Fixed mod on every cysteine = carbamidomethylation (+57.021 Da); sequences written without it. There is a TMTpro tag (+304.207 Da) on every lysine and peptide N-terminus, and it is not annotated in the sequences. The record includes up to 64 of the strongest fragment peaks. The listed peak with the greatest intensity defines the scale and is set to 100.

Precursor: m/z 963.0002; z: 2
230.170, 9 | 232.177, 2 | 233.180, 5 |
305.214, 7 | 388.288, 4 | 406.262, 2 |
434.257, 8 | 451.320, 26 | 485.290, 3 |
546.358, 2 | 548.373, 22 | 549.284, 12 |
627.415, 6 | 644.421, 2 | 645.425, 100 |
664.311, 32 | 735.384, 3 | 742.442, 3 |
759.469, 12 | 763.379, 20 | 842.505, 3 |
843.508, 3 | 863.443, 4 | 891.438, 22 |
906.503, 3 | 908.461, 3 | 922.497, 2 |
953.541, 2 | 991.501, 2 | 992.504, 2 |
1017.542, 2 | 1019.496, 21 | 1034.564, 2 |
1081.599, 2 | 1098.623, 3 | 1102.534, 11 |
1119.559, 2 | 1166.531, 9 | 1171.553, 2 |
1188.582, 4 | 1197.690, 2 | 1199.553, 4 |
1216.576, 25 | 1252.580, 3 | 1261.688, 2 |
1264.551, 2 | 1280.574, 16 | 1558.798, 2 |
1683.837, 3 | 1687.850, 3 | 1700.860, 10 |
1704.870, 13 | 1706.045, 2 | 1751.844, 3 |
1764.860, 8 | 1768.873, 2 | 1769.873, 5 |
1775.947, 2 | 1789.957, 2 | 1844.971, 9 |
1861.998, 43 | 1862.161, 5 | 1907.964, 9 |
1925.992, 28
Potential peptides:
  EDDVQQM[Oxidation]NPPK | almost certain, 99%
Modified residues: oxidation on M7
Elemental formula: C69[13C]14H135N17[15N]4O28S
Calculated mass: 1923.9857 Da
Error: +0.1 ppm
Explained intensity: 65%
Protein: Myosin heavy chain, cardiac muscle isoform isoform X3 (LOC103050634, A0A9F2QWV4)
Species: Python bivittatus
Measured neutral mass: 1923.986 Da
Order not shown by the fragments: none
Explained peaks:
m/z 305.214: whole tag
m/z 406.262: a1
m/z 434.257: b1
m/z 451.320: y1
m/z 548.373: y2
m/z 549.284: b2
m/z 627.415: y3-H2O
m/z 645.425: y3
m/z 664.311: b3
m/z 735.384: a4
m/z 742.442: y4-NH3
m/z 759.469: y4
m/z 763.379: b4
m/z 842.505: y5-CH4SO
m/z 863.443: a5
m/z 891.438: b5
m/z 906.503: y5
m/z 991.501: a6
m/z 992.504: a6 isotope
m/z 1017.542: y6-NH3
m/z 1019.496: b6
m/z 1034.564: y6
m/z 1098.623: y7-CH4SO
m/z 1102.534: b7-CH4SO
m/z 1166.531: b7
m/z 1197.690: y8-CH4SO
m/z 1216.576: b8-CH4SO
m/z 1252.580: a8
m/z 1261.688: y8
m/z 1280.574: b8

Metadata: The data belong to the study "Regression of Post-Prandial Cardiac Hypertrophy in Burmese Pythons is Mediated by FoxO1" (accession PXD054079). Source species: Python bivittatus. The proteins had been digested by trypsin. Acquisition was done on Q Exactive HF-X. Processing: isotope clusters collapsed and converted to charge 1; other peaks left as measured.